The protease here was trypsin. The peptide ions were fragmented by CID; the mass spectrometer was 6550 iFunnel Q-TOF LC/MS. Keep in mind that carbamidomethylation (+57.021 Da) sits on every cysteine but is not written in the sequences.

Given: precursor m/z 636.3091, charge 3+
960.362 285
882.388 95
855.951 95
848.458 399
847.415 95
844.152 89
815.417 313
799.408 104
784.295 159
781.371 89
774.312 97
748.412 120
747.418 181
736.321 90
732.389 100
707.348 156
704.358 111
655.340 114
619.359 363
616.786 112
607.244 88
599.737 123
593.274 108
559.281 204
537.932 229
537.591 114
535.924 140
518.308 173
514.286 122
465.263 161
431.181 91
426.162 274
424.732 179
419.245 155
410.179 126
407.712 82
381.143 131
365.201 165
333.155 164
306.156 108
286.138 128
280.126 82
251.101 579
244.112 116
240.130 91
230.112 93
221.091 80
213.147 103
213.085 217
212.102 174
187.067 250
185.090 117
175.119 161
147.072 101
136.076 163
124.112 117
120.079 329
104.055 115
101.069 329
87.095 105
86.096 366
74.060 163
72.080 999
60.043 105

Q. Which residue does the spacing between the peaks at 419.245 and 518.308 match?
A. The spacing of 99.063 matches valine (V), whose residue mass is 99.068.

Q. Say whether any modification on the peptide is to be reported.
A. The answer is no.

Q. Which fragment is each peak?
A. y1 +R at 175.119, y2 +M at 306.156, y3 +I at 419.245, y4 +V at 518.308, y5 +T at 619.359, y6 +Q at 747.418, y7 +T at 848.458, y7^2 at 424.732, b3 +DYF at 426.162, b6 +GQY at 774.312, b8 +GE at 960.362, y6-18^2 at 365.201, y8-18^2 at 465.263, y12-17^2 at 704.358, a2 at 251.101, int(TQ-18) at 212.102, int(YG) at 221.091, int(TQ) at 230.112, int(GEV) at 286.138, int(FGQ) at 333.155, imm(V) at 72.080, imm(T) at 74.060, imm(L/I) at 86.096, imm(Q) at 101.069, imm(M) at 104.055, imm(F) at 120.079, imm(Y) at 136.076

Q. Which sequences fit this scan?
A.
  DYFGQYGEVTQTVIMR: confident

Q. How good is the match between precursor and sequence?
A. Error in ppm: +6.5 (calculated m/z 636.3050).

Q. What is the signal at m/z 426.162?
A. The annotation at m/z 426.162 is b3, which stands for the first 3 residues (DYF), charge 1+.

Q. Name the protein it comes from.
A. DAZ-associated protein 1 (L484_005944, W9QSX8, Morus notabilis), residues 24 to 39.

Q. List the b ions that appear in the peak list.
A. b3, b6 and b8.